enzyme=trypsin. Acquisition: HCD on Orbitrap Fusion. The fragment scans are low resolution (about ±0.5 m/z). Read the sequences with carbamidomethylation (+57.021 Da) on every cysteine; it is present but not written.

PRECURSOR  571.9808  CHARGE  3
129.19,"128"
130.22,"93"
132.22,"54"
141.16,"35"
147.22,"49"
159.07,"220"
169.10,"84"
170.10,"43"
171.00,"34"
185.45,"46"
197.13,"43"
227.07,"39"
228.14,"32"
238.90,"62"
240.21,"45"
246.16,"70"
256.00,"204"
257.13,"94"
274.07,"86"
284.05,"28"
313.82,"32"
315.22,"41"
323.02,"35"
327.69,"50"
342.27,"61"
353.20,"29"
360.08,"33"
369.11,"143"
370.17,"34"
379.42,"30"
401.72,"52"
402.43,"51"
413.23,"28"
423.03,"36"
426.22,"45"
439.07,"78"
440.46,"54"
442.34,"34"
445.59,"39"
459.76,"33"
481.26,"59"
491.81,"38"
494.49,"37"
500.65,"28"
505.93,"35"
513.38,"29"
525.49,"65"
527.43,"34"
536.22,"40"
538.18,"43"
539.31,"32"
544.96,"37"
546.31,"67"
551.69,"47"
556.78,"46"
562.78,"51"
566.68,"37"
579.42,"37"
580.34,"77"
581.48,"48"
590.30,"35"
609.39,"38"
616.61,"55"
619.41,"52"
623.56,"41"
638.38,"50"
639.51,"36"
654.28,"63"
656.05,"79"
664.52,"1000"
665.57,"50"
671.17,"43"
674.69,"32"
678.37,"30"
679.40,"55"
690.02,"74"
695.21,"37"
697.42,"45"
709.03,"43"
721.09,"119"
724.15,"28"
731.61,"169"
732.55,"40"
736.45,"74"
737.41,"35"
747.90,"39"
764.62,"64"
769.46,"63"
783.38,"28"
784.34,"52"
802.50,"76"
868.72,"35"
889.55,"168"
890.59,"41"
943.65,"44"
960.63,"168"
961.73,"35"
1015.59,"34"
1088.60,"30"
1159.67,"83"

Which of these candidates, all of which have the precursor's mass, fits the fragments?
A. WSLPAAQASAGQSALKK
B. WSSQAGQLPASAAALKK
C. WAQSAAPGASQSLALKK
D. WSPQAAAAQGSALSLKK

Best fit: A
Per candidate, the matched b and y ions number 20 for A, 6 for B, 6 for C and 7 for D.

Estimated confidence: high, 99%
Identified fragments:
| m/z | ion |
|---|---|
| 664.52 | y14^2+ |
| 159.07 | Imm-W |
| 256.00 | b2-H2O |
| 731.61 | y7 |
| 889.55 | y9 |
| 960.63 | y10 |
| 369.11 | b3-H2O |
| 129.19 | y1-H2O |
| 721.09 | y15^2+ |
| 274.07 | b2 |
| 1159.67 | y12 |
| 802.50 | y8 |
| 246.16 | a2 |
| 546.31 | y5 |
| 147.22 | y1 |
| 890.59 | y9 isotope |
| 732.55 | y7 isotope |
| 961.73 | y10 isotope |
| 370.17 | b3-H2O isotope |
| 1088.60 | y11 |